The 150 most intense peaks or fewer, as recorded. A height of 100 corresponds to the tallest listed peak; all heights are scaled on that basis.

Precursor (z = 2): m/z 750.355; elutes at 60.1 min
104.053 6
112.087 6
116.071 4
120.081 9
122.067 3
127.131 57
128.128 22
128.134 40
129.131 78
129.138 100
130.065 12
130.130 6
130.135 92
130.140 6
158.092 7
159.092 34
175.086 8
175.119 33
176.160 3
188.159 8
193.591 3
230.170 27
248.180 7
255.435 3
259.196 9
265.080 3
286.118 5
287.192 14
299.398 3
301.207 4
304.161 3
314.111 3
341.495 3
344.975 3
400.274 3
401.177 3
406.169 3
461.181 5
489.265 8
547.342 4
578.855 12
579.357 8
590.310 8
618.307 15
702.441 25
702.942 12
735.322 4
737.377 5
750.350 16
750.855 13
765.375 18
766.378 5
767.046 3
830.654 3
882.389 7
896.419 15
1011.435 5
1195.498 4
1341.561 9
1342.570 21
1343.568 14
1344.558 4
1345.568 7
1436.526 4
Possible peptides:
* [TMT6plex]-GW[Oxidation]EFMWNER [90%]
Formula: C66[13C]4H95N16[15N]O18S
Calculated mass: 1498.6866 Da
Backbone bonds with an ion: 7 of 8
Order not shown by the fragments: W6-N7
Fragment annotation:
- y1, 175.119
- y2, 304.161
- y5, 735.322
- y6, 882.389
- y7, 1011.435
- b1, 287.192
- b2, 489.265
- b3, 618.307
- b4, 765.375
- b5, 896.419
- y1-NH3, 158.092
- y3-NH3, 401.177
- y8-H2O, 1195.498
- a1, 259.196
- a3, 590.310
- a4, 737.377
- p++, 750.350
- M immonium, 104.053
- R-NH3 immonium, 112.087
- F immonium, 120.081
- W immonium, 159.092
- whole tag, 230.170
- tag reporter, 127.131
- tag reporter, 128.128
- tag reporter, 128.134
- tag reporter, 129.131
- tag reporter, 129.138
- tag reporter, 130.130
- tag reporter, 130.135
- tag reporter, 130.140
- p++ isotope, 750.855
- b4 isotope, 766.378

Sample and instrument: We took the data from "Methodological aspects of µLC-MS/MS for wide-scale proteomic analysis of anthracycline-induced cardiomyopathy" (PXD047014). The sample was obtained from Oryctolagus cuniculus. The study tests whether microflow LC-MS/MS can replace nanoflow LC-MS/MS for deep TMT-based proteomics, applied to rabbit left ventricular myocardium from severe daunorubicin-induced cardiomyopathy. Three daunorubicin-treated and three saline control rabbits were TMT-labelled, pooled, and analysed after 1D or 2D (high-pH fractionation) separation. Sample conditions: strain: New Zealand White; material: left ventricular myocardium; tmt channels: daunorubicin-treated and saline control, 3 animals each. Proteins were digested with trypsin. Fragmentation: HCD; instrument: Q Exactive.